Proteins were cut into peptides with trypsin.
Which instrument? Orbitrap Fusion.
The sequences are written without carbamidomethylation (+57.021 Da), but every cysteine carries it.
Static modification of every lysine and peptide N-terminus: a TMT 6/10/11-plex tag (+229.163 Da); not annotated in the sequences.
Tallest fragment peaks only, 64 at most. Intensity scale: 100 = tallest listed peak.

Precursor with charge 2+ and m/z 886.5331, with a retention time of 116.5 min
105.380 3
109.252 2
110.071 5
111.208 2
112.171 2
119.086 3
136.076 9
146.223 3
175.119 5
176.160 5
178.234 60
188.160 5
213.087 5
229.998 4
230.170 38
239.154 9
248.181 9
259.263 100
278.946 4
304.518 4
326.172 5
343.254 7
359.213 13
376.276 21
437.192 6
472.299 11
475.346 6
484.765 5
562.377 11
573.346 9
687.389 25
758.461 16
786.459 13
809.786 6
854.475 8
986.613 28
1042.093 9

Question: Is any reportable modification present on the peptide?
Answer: No modifications to list.

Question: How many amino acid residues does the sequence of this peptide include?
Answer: 12 residues long.

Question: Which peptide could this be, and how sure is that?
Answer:
1) ELTNVPDIVSVK, 0.99

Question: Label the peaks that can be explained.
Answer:
376.276  y1
475.346  y2
562.377  y3
986.613  y7
359.213  b1
472.299  b2
573.346  b3
687.389  b4
786.459  b5
758.461  a5
326.172  internal-PDI
230.170  intact tag

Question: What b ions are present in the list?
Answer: b1, b2, b3, b4 and b5.

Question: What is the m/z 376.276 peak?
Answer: m/z 376.276 is y1: the last residue (K), charge 1+.

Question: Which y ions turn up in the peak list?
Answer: y1, y2, y3 and y7.